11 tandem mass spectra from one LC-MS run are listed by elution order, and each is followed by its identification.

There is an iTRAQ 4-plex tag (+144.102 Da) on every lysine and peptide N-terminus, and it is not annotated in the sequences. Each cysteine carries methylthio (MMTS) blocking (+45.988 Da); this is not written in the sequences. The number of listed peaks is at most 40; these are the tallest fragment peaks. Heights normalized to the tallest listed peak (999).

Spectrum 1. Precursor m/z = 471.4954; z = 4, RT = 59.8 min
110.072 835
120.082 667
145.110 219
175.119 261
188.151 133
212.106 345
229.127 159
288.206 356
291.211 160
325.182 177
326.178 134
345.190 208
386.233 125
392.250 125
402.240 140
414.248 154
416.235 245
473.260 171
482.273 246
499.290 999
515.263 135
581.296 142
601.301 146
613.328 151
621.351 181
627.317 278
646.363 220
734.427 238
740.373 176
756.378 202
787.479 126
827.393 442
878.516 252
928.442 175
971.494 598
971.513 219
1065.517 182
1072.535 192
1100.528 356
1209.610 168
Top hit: AEAGQRVDEHFPNLR (almost certain, 99%)
Formula: C78[13C]3H127N26[15N]O25; Precursor neutral mass: 1881.952 Da
Marked peaks:
175.119 y1 +R
288.206 y2 +L
402.240 y3 +N
499.290 y4 +P
646.363 y5 +F
345.190 b2 +AE
601.301 b5 +AGQ
971.494 b8 +RVD
1100.528 b9 +E
482.273 y4-NH3
740.373 b6-NH3
188.151 a1
1072.535 a9
325.182 int PNL
110.072 H immonium
120.082 F immonium

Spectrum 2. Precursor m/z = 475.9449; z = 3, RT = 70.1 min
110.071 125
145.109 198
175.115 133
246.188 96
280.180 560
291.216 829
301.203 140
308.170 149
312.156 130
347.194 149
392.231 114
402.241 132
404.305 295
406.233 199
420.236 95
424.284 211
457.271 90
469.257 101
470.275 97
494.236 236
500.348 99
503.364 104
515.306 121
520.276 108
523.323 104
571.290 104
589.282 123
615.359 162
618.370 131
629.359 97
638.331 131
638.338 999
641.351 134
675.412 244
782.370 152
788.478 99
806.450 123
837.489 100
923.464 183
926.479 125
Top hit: NAREPVDIVLR (highly likely, 90%)
Formula: C59[13C]3H108N19[15N]O18; Precursor neutral mass: 1424.813 Da
Marked peaks:
175.115 y1 +R
500.348 y4 +IVL
308.170 b4(2+)
406.233 b6(2+) +PV
926.479 b7 +D
520.276 b8(2+) +I
469.257 b3-NH3
470.275 prec-NH3(3+)
145.109 whole tag

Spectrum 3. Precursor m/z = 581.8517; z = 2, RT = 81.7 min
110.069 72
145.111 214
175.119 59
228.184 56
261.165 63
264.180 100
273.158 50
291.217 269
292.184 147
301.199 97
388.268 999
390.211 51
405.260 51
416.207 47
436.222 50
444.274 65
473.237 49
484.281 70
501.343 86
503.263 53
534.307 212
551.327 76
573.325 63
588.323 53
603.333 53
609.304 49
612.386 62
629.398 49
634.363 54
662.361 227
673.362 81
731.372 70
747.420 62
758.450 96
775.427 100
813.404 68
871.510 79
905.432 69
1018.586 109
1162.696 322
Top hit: FLEQIPK (almost certain, 99%)
Formula: C50[13C]6H91N11[15N]2O13; Precursor neutral mass: 1161.689 Da
Marked peaks:
291.217 y1 +K
388.268 y2 +P
501.343 y3 +I
629.398 y4 +Q
758.450 y5 +E
292.184 b1 +F
405.260 b2 +L
534.307 b3 +E
662.361 b4 +Q
612.386 y4-NH3
264.180 a1
634.363 a4
1162.696 prec

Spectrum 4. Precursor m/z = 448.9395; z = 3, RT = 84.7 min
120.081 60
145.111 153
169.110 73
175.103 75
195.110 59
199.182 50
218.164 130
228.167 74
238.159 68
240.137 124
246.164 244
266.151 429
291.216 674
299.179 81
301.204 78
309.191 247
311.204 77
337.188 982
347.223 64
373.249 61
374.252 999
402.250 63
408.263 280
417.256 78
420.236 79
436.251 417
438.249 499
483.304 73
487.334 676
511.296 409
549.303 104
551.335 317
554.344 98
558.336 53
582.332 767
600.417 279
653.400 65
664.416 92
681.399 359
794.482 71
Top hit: TPPAAVLLM(ox)K (almost certain, 99%)
Formula: C56[13C]6H109N13[15N]2O15S; Precursor neutral mass: 1343.797 Da
Marked peaks:
291.216 y1 +K
438.249 y2 +M(ox)
551.335 y3 +L
664.416 y4 +L
511.296 b4
582.332 b5 +A
681.399 b6 +V
794.482 b7 +L
374.252 y2-CH4SO
420.236 y2-H2O
487.334 y3-CH4SO
600.417 y4-CH4SO
218.164 a1
483.304 a4
337.188 int PPAA
436.251 int PPAAV

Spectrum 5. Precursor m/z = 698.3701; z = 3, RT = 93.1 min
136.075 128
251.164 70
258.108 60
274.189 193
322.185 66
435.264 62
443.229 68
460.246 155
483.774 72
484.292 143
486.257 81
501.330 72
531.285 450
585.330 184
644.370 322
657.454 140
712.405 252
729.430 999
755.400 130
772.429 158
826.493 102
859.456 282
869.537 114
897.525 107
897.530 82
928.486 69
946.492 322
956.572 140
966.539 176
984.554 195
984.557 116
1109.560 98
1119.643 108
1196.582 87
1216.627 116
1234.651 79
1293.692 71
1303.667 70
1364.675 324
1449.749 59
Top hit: VTRLDPASYSSQIAGEVR (almost certain, 99%)
Formula: C87[13C]3H149N26[15N]O30; Precursor neutral mass: 2092.088 Da
Marked peaks:
274.189 y2 +VR
460.246 y4 +GE
531.285 y5 +A
644.370 y6 +I
772.429 y7 +Q
859.456 y8 +S
946.492 y9 +S
1109.560 y10 +Y
1196.582 y11 +S
1364.675 y13 +PA
501.330 b3 +VTR
251.164 b3(2+)
729.430 b5 +LD
826.493 b6 +P
897.525 b7 +A
984.557 b8 +S
1234.651 b10 +YS
1449.749 b12 +SQ
443.229 y4-NH3
755.400 y7-NH3
928.486 y9-H2O
484.292 b3-NH3
712.405 b5-NH3
966.539 b8-H2O
483.774 b8-H2O(2+)
1216.627 b10-H2O
1303.667 b11-H2O
258.108 int AGE
136.075 Y immonium

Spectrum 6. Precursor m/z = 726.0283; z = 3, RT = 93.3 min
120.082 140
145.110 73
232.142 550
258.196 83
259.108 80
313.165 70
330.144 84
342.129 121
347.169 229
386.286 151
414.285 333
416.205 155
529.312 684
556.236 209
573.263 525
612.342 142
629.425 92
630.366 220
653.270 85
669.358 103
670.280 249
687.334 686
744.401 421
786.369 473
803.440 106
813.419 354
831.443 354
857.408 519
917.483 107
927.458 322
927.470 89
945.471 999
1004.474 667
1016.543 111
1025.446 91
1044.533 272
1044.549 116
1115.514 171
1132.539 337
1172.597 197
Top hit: IGVDTGGSNVQFAVNPEDGR (almost certain, 99%)
Formula: C89[13C]3H146N27[15N]O33; Precursor neutral mass: 2175.063 Da
Marked peaks:
232.142 y2 +GR
347.169 y3 +D
573.263 y5 +PE
786.369 y7 +VN
857.408 y8 +A
1004.474 y9 +F
1132.539 y10 +Q
258.196 b1 +I
414.285 b3 +GV
529.312 b4 +D
630.366 b5 +T
744.401 b7 +GG
831.443 b8 +S
945.471 b9 +N
1044.549 b10 +V
1172.597 b11 +Q
330.144 y3-NH3
556.236 y5-NH3
670.280 y6-NH3
1115.514 y10-NH3
612.342 b5-H2O
669.358 b6-H2O
813.419 b8-H2O
927.470 b9-H2O
386.286 a3
803.440 a8
917.483 a9
342.129 int PED
120.082 F immonium
145.110 whole tag

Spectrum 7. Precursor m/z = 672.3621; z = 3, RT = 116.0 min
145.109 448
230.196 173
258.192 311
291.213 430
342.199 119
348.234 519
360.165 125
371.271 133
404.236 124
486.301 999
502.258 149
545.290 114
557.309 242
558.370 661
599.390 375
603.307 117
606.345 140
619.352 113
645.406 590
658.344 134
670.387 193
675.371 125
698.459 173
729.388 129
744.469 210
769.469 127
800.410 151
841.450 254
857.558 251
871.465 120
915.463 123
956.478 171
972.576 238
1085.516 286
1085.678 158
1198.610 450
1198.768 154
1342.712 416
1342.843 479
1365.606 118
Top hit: AVGGAGLVM(ox)VEAAAISPEGR (highly likely, 90%)
Formula: C83[13C]3H147N24[15N]O28S; Precursor neutral mass: 2014.064 Da
Marked peaks:
658.344 y6
729.388 y7 +A
800.410 y8 +A
871.465 y9 +A
557.309 b6
670.387 b7 +L
769.469 b8 +V
145.109 whole tag
Another precursor seems to contribute: IEDTFATVFR, charge 2, m/z 671.85; its peaks: b3 502.258, b4 603.307, y7 841.450, y8 956.478, y9 1085.516

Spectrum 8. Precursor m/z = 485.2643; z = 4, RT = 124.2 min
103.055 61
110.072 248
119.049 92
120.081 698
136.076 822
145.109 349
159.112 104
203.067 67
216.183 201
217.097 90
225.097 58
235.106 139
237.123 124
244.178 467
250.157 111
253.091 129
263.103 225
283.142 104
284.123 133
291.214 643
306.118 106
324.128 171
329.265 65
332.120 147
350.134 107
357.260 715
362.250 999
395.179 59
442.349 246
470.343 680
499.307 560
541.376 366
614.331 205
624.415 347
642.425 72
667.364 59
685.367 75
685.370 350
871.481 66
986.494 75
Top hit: VLLATYFDSVADHAK (almost certain, 99%)
Formula: C84[13C]6H140N20[15N]2O25; Precursor neutral mass: 1937.028 Da
Marked peaks:
291.214 y1 +K
362.250 y2 +A
499.307 y3 +H
250.157 y3(2+)
614.331 y4 +D
685.370 y5 +A
871.481 y7 +SV
986.494 y8 +D
244.178 b1 +V
357.260 b2 +L
470.343 b3 +L
541.376 b4 +A
642.425 b5 +T
667.364 y5-H2O
624.415 b5-H2O
216.183 a1
329.265 a2
442.349 a3
203.067 int DS
225.097 int DH-CO
235.106 int FD-CO
253.091 int DH
263.103 int FD
324.128 int ADH
332.120 int FDS-H2O
350.134 int FDS
110.072 H immonium
120.081 F immonium
136.076 Y immonium
145.109 whole tag

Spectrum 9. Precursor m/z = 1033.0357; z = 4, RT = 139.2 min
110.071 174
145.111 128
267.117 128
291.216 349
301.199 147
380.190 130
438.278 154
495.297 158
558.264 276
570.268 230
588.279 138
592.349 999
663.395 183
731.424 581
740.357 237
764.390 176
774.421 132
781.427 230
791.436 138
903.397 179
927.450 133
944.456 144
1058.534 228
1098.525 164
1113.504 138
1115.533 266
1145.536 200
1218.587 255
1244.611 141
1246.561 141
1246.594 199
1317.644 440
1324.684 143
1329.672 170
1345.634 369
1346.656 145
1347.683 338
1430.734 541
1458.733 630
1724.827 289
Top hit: RFGFEYNGMVLHEYYFAQLKPGSSIDQAPGFK (highly likely, 90%)
Formula: C185[13C]9H282N45[15N]3O50S; Precursor neutral mass: 4128.114 Da
Marked peaks:
291.216 y1 +K
438.278 y2 +F
495.297 y3 +G
592.349 y4 +P
663.395 y5 +A
791.436 y6 +Q
1347.683 y12
944.456 b6
1058.534 b7 +N
1115.533 b8 +G
558.264 b8(2+)
1246.594 b9 +M
1345.634 b10 +V
1458.733 b11 +L
1724.827 b13 +HE
774.421 y6-NH3
1329.672 y12-H2O
764.390 b5-NH3
927.450 b6-NH3
1098.525 b8-NH3
1317.644 a10
1430.734 a11
380.190 int LHE
110.071 H immonium

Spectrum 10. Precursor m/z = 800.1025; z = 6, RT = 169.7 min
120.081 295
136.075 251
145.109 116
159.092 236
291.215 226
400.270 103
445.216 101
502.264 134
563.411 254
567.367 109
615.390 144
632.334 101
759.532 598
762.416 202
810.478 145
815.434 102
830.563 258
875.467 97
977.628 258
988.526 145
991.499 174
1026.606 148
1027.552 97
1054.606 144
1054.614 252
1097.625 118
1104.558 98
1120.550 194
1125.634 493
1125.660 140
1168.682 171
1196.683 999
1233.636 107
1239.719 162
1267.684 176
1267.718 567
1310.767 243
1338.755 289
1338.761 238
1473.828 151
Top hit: LGLRPEPFAAAAYQFWLGGDFIKNDEPQGNQVFAPVKK (highly likely, 90%)
Formula: C214[13C]12H340N54[15N]4O57; Precursor neutral mass: 4794.571 Da
Marked peaks:
291.215 y1 +K
563.411 y2 +K
759.532 y4 +PV
830.563 y5 +A
977.628 y6 +F
1054.614 b8
1125.660 b9 +A
1196.683 b10 +A
1267.718 b11 +A
1338.761 b12 +A
815.434 b14(2+) +YQ
567.367 b4-NH3
1310.767 a12
120.081 F immonium
136.075 Y immonium
159.092 W immonium
145.109 whole tag

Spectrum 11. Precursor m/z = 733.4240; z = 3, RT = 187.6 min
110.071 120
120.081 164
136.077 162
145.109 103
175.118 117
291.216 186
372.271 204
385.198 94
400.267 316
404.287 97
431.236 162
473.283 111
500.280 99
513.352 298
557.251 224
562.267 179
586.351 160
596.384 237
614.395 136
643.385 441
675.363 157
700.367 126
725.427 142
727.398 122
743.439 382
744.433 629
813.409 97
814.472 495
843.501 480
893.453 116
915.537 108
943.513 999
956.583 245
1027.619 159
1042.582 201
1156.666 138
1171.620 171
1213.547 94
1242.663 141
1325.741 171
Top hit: VGVLTEAEVEAIVTGLAQVR (almost certain, 99%)
Formula: C94[13C]3H168N25[15N]O31; Precursor neutral mass: 2197.250 Da
Marked peaks:
175.118 y1 +R
473.283 y4 +AQV
643.385 y6 +GL
744.433 y7 +T
843.501 y8 +V
956.583 y9 +I
1027.619 y10 +A
1156.666 y11 +E
400.267 b3 +VGV
513.352 b4 +L
614.395 b5 +T
743.439 b6 +E
814.472 b7 +A
943.513 b8 +E
1042.582 b9 +V
1171.620 b10 +E
1242.663 b11 +A
727.398 y7-NH3
596.384 b5-H2O
725.427 b6-H2O
372.271 a3
145.109 whole tag

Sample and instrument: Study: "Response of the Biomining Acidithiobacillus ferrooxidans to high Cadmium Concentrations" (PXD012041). The biological source of the sample is Acidithiobacillus ferrooxidans ATCC 53993. Conditions of this sample: strain: ATCC 53993; material: cells; itraq mix: control (114), adapted to 100 mM CdSO4 (115), 60 min shock in 75 mM CdSO4 (116). Peptides were produced with trypsin as the protease. Data acquired on TripleTOF 5600.